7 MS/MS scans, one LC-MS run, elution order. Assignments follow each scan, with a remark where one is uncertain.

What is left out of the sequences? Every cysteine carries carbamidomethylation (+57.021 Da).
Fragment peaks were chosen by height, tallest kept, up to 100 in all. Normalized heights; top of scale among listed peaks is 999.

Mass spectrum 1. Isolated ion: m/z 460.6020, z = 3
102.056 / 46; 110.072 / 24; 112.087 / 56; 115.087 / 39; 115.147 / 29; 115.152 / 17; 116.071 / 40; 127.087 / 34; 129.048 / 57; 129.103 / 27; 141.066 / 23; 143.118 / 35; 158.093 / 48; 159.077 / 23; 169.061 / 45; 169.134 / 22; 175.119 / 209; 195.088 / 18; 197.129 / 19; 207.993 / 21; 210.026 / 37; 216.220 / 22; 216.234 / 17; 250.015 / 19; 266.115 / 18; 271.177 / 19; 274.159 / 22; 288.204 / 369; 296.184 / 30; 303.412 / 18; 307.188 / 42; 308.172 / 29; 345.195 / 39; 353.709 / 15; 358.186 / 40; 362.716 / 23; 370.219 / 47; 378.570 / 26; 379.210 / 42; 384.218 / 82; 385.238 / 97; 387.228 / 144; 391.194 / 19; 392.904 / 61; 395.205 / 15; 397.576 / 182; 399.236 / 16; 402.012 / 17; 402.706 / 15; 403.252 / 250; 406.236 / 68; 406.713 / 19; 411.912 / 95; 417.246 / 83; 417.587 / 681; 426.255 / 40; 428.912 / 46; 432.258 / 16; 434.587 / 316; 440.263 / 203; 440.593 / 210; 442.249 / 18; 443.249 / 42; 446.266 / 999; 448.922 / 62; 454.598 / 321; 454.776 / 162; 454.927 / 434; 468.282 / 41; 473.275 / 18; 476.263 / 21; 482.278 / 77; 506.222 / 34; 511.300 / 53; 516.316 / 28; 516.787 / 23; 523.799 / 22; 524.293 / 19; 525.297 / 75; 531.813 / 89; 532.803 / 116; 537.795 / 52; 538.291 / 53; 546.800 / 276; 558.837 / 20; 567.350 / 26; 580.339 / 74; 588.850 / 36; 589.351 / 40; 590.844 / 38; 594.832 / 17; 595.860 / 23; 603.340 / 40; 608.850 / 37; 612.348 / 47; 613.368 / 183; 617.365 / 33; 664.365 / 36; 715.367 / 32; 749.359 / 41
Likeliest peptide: EGPK(+43.01)RRPVELR (fairly confident)
Modifications: carbamylation on K4; From protein: Glutamate synthase [NADPH] small chain (gltD, A0A0S4KYR9); Order not shown by the fragments: G2-R5
Fragment annotation: 102.056 [a1], 112.087 [immonium R-NH3], 158.093 [y1-NH3], 159.077 [a2], 169.061 [b2-H2O], 175.119 [y1], 266.115 [b3-H2O], 271.177 [y2-NH3], 288.204 [y2], 307.188 [y5^2], 384.218 [b6^2], 385.238 [y6^2], 399.236 [y3-H2O], 417.246 [y3], 417.587 [y10^3], 454.598 [p-H2O^3], 454.776 [y7-NH3^2], 454.927 [p-NH3^3], 473.275 [b8-H2O^2], 482.278 [b8^2], 516.316 [y4], 537.795 [b9-H2O^2], 538.291 [b9-NH3^2], 546.800 [b9^2], 588.850 [y9-NH3^2], 589.351 [y9-NH3^2 13C], 594.832 [b10-NH3^2], 603.340 [b10^2], 613.368 [y5], 617.365 [y10-NH3^2]

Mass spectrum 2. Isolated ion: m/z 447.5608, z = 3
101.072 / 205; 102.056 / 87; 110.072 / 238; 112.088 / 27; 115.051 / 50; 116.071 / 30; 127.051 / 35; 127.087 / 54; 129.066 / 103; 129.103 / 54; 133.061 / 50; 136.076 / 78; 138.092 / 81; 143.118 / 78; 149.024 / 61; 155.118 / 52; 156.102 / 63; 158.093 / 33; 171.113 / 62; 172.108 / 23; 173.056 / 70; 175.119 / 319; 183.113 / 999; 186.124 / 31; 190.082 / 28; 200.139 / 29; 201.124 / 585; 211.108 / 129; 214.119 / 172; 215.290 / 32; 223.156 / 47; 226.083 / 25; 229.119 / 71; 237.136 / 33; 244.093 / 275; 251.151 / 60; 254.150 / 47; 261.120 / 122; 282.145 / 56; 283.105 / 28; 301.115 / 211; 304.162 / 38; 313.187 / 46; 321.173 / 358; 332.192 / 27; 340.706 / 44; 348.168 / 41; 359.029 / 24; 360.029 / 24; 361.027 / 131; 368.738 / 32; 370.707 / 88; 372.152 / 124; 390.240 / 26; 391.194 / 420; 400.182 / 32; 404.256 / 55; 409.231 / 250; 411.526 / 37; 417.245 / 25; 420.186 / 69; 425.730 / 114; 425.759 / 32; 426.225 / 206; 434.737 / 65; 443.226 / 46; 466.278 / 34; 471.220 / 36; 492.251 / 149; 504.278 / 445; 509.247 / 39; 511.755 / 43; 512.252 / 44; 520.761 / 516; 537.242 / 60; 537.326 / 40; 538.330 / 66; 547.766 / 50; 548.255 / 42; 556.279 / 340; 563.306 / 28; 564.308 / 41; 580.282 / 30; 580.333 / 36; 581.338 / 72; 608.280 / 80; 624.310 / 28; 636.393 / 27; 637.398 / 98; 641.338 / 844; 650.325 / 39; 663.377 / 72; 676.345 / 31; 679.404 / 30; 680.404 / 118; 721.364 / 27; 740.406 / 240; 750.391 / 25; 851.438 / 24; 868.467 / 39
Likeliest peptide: EVAGDQVHISER picked at isotope +1 (confident)
Modifications: none; From protein: Negative regulator of flagellin synthesis (flgM, A0A0S4KS04); Order not shown by the fragments: E1-V2
Fragment annotation: 101.072 [immonium Q], 102.056 [a1], 110.072 [immonium H], 112.088 [immonium R-NH3], 129.066 [internal AG], 143.118 [internal VA-CO], 158.093 [y1-NH3], 171.113 [internal VA], 173.056 [internal GD], 175.119 [y1], 201.124 [a2], 211.108 [b2-H2O], 223.156 [internal HI-CO], 229.119 [b2], 237.136 [internal VH], 244.093 [internal DQ], 251.151 [internal HI], 282.145 [b3-H2O], 301.115 [internal GDQ], 304.162 [y2], 321.173 [y5^2], 370.707 [y6^2], 372.152 [internal AGDQ], 391.194 [y3], 400.182 [internal GDQV], 425.730 [y7-H2O^2], 426.225 [y7-NH3^2], 434.737 [y7^2], 492.251 [y8^2], 504.278 [y4], 511.755 [y9-H2O^2], 512.252 [y9-NH3^2], 520.761 [y9^2], 547.766 [y10-NH3^2], 556.279 [y10^2], 624.310 [y5-NH3], 641.338 [y5], 740.406 [y6], 851.438 [y7-NH3], 868.467 [y7]

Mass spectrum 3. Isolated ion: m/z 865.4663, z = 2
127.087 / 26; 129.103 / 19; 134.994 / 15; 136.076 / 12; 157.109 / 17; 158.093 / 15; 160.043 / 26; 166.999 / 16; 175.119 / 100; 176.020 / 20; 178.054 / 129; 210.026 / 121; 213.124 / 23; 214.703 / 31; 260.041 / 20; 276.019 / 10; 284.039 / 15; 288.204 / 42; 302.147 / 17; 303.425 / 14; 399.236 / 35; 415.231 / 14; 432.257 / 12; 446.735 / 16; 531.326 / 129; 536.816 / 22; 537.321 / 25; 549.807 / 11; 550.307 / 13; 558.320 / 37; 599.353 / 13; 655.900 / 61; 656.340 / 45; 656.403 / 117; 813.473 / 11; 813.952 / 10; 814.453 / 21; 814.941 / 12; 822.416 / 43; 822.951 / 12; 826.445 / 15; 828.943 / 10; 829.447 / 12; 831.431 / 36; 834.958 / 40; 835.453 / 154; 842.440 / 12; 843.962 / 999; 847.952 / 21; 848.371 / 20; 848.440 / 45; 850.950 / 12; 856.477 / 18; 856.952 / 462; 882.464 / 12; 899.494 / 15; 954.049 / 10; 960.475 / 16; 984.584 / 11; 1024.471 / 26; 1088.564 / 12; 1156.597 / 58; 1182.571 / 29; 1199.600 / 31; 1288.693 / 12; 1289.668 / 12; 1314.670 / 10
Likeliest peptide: RIESIK(+43.01)EGQDVIGSR (leaning)
Fragment annotation: 157.109 [y1-H2O], 158.093 [y1-NH3], 175.119 [y1], 302.147 [y3-NH3], 399.236 [b3], 415.231 [y4-NH3], 432.257 [y4], 531.326 [y5], 599.353 [b5], 831.431 [y8], 856.952 [p-NH3^2], 882.464 [b7-NH3], 899.494 [b7], 960.475 [y9], 1182.571 [b10-NH3], 1199.600 [b10], 1314.670 [y12-NH3]

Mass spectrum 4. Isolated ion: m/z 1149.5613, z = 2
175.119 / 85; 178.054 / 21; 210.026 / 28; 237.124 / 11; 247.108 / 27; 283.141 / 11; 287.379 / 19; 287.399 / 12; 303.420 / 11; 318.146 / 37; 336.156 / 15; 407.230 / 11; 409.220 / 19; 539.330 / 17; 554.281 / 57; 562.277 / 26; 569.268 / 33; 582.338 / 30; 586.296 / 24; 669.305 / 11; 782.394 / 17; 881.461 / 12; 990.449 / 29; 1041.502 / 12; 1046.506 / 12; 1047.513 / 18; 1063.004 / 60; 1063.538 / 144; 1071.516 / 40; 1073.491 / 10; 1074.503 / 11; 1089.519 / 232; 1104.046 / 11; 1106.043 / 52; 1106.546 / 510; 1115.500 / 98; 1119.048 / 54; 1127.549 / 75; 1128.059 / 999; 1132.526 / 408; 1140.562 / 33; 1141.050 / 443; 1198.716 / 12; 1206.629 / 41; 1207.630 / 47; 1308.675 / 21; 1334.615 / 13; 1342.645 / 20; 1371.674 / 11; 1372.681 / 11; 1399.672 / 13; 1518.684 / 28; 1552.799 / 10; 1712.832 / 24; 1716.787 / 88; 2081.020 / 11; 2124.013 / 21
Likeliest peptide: (+43.01)-LPATRPTPSALCPFCPGQER (doubtful)
Fragment annotation: 175.119 [y1], 283.141 [internal PGQ], 569.268 [y5-NH3], 582.338 [b5], 586.296 [y5], 990.449 [y8], 1063.004 [y19-NH3^2], 1071.516 [y19^2], 1140.562 [p-H2O^2], 1141.050 [p-NH3^2], 1308.675 [b12], 1518.684 [y13], 1552.799 [b14], 1712.832 [b15], 1716.787 [y15], 2124.013 [b19]

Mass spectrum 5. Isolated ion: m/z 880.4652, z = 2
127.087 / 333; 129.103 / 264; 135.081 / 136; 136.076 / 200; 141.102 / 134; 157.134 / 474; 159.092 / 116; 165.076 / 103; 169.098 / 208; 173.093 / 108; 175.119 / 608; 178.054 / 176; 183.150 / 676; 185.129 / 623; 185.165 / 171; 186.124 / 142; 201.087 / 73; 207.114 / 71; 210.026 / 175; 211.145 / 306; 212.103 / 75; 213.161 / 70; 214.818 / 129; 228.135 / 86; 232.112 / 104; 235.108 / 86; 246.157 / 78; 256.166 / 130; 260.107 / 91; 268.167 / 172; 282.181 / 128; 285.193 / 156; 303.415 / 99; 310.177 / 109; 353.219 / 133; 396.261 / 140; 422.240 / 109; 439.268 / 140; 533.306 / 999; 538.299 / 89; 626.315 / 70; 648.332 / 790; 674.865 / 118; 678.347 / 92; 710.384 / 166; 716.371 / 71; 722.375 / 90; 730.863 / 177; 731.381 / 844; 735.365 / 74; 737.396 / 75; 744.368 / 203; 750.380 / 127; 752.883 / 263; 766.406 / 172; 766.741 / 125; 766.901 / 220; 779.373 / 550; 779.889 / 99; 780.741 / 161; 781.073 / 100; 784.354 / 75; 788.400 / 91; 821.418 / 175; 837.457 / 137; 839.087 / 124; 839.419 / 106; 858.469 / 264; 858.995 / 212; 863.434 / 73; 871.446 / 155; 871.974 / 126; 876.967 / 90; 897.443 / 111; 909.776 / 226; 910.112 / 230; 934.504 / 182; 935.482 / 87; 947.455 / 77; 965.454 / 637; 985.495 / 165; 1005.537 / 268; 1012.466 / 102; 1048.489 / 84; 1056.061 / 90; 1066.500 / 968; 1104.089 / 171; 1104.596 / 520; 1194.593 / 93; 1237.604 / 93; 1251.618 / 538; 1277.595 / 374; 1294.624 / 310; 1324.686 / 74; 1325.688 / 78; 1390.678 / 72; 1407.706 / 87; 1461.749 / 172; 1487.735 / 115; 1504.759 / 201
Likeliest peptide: AIAPIGK(+27.99)TWM(+15.99)NGSTLR (doubtful); or AIAPIGKT(+27.99)WM(+15.99)NGSTLR (doubtful)
Fragment annotation (best match): 157.134 [a2], 159.092 [immonium W], 175.119 [y1], 185.129 [b2], 256.166 [b3], 268.167 [internal PIG], 282.181 [internal IAP], 353.219 [b4], 533.306 [y5], 744.368 [y13-NH3^2], 752.883 [y13^2], 779.889 [y14-NH3^2], 788.400 [y14^2], 1237.604 [y10], 1277.595 [y11-NH3], 1294.624 [y11], 1390.678 [y12-NH3], 1407.706 [y12], 1487.735 [y13-NH3], 1504.759 [y13]

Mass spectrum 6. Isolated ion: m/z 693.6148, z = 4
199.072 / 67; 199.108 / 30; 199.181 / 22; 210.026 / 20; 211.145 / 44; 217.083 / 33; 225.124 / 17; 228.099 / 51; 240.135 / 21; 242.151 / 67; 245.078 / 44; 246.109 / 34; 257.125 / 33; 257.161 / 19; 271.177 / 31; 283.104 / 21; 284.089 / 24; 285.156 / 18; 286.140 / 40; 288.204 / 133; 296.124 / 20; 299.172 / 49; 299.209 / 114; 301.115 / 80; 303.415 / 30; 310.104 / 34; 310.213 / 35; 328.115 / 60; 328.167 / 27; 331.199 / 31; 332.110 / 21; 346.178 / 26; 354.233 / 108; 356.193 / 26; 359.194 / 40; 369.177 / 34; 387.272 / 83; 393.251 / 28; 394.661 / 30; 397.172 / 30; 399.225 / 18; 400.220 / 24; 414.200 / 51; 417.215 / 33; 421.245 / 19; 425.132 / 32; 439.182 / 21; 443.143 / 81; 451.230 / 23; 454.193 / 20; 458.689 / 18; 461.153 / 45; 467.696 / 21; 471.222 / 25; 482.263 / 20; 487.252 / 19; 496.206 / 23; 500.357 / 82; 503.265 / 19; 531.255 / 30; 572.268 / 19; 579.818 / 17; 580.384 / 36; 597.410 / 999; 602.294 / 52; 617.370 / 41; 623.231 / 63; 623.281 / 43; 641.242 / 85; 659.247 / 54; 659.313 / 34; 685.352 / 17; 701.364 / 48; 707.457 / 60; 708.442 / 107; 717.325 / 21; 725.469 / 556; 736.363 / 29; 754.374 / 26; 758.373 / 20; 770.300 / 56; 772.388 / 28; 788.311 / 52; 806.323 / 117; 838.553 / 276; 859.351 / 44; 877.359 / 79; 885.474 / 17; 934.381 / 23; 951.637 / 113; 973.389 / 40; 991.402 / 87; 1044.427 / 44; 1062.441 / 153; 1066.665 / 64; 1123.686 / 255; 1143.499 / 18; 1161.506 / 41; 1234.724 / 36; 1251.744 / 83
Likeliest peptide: ESEDPTFAGGAVSTGLQGDLIQPLVIR picked at isotope +1 (confident)
Modifications: none; From protein: Plastocyanin-like domain-containing protein (NITINOP_0723, A0A0S4KVS0); Order not shown by the fragments: E1-S2, E3-D4, P5-T6, S13-L16, I26-R27
Fragment annotation: 199.072 [b2-H2O], 199.108 [internal PT], 211.145 [internal PL], 217.083 [b2], 228.099 [internal STG-H2O], 242.151 [internal LQ], 245.078 [internal ED], 246.109 [internal STG], 257.125 [internal AGGA], 271.177 [y2-NH3], 285.156 [internal GGAV], 286.140 [internal GDL], 288.204 [y2], 299.172 [internal GLQ], 299.209 [y5^2], 301.115 [internal QGD], 310.213 [internal PLV], 328.115 [b3-H2O], 328.167 [internal PTF-H2O], 332.110 [internal SED], 346.178 [internal PTF], 356.193 [internal GLQG], 359.194 [internal AVST], 387.272 [y3], 399.225 [internal GDLI], 400.220 [internal TGLQ], 414.200 [internal LQGD], 417.215 [internal PTFA], 443.143 [b4-H2O], 461.153 [b4], 500.357 [y4], 531.255 [internal PTFAGG], 580.384 [y5-NH3], 597.410 [y5], 617.370 [y11-H2O^2], 641.242 [b6-H2O], 659.247 [b6], 708.442 [y6-NH3], 725.469 [y6], 788.311 [b7-H2O], 806.323 [b7], 838.553 [y7], 859.351 [b8-H2O], 877.359 [b8], 934.381 [b9], 951.637 [y8], 973.389 [b10-H2O], 991.402 [b10], 1044.427 [b11-H2O], 1062.441 [b11], 1066.665 [y9], 1123.686 [y10], 1143.499 [b12-H2O], 1161.506 [b12], 1234.724 [y11-NH3], 1251.744 [y11]

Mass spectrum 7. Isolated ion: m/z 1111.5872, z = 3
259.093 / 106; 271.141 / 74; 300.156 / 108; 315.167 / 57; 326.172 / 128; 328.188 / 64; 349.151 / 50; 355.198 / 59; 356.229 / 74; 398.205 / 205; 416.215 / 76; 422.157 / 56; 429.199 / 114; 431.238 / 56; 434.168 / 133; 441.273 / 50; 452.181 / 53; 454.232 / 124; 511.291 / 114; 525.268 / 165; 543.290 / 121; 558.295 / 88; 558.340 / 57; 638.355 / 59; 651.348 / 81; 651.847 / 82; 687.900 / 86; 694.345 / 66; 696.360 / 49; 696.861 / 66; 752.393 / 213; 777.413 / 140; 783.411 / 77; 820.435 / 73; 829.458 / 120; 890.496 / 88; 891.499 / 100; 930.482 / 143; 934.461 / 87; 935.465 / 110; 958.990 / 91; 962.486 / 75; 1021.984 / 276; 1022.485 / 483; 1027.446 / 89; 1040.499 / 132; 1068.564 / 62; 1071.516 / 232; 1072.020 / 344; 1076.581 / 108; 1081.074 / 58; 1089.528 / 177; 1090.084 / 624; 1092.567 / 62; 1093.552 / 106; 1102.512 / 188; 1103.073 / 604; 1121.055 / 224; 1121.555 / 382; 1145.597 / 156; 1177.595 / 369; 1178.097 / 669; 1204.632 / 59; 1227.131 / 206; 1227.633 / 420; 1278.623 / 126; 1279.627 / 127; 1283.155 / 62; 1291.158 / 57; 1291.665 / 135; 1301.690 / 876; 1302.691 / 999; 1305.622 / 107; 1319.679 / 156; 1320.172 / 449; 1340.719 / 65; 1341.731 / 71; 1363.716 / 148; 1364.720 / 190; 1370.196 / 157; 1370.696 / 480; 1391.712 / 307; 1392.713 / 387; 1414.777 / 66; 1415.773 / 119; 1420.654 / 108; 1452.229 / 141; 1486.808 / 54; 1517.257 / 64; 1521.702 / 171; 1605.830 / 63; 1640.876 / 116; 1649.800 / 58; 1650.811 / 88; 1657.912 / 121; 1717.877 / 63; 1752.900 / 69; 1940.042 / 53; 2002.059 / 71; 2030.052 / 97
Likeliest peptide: RGVTGSPGAFYGQLPLDQAIPGAWISTTLAER picked at isotope +3 (leaning); or RGVTGSPGAFYGQLPLDQ(+0.98)AIPGAWISTTLAER picked at isotope +2 (doubtful)
From protein: Putative Peptidase, M28 family (NITINOP_3263, A0A0S4L0E9)
Fragment annotation (best match): 271.141 [b6-NH3^2], 558.295 [b6], 651.348 [y12^2], 651.847 [y12^2 13C], 696.360 [b14^2], 696.861 [b14^2 13C], 777.413 [y7], 783.411 [b9], 890.496 [y8], 891.499 [y8 13C], 930.482 [b10], 1076.581 [y9], 1093.552 [b11], 1204.632 [y11], 1278.623 [b13], 1279.627 [b13 13C], 1301.690 [y12], 1302.691 [y12 13C], 1363.716 [a14], 1364.720 [a14 13C], 1391.712 [b14], 1392.713 [b14 13C], 1414.777 [y13], 1415.773 [y13 13C]

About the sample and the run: The material is from Candidatus Nitrospira inopinata. Cells lysed in urea/thiourea, reduced with DTT, alkylated with iodoacetamide, trypsin digested, desalted on C18 ZipTips; nanoLC-MS on Q Exactive HF, Orbitrap MS 350-1550 m/z at 120,000 resolution. For digestion, trypsin was used. MS instrument: Q Exactive HF | fragmentation: HCD.